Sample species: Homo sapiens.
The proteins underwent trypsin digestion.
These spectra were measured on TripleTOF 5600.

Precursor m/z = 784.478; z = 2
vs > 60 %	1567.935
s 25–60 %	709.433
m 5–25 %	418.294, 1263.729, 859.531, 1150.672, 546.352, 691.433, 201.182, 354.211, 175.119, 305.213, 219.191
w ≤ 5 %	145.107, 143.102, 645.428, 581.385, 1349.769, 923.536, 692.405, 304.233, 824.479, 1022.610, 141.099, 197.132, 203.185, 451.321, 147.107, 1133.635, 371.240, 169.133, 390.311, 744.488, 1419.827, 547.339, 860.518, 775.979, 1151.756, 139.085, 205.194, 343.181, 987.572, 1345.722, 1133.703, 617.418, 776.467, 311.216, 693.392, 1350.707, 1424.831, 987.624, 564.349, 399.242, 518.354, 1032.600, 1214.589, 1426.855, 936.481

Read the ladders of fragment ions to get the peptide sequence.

In neutral form, the 2+ precursor at m/z 784.478 has a mass of 1566.941 Da.

The y ladder begins at 19.018 (water plus a proton) and is read from the C-terminus:
y1 175.119: +156.101 = R
y3 371.240: +196.121 = a gap (could be P + V, in either order)
y5 581.385: +210.145 = a gap (could be L/I + P, in either order)
y6 709.433: +128.048 = Q
y8 923.536: +214.103 = a gap (could be D + V, in either order)
y9 1022.610: +99.074 = V
y10 1150.672: +128.062 = Q
Between the last y ion and the whole peptide (MH+): 417.28 = L/I with the terminal +304.21

b series, reading in from the N-terminus, initial value a proton (1.007):
b1 418.294: +417.287 = L/I with the terminal +304.21
b2 546.352: +128.058 = Q
b3 645.428: +99.076 = V
b4 744.488: +99.060 = V
b5 859.531: +115.043 = D
b6 987.572: +128.041 = Q

The steps fix [iTRAQ8plex]-LQVVDQ[210.145][196.121]R, where a mass stands for residues that they leave open. Mass does not tell L from I, so L stands for either.

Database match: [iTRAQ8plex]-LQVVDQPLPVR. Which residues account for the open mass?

Gap 210.145 -> PL (210.137)
Gap 196.121 -> PV (196.121)
Calculated mass 1566.940 Da; observed 1566.941 Da.

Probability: 0.99
Peak annotations:
709.433 → y6
418.294 → b1
859.531 → b5
1150.672 → y10
546.352 → b2
354.211 → y3-NH3
175.119 → y1
305.213 → cleaved tag
645.428 → b3
581.385 → y5
923.536 → y8
692.405 → y6-NH3
1022.610 → y9
1133.635 → y10-NH3
371.240 → y3
744.488 → b4
775.979 → precursor-NH3++
987.572 → b6
617.418 → a3
564.349 → y5-NH3
518.354 → a2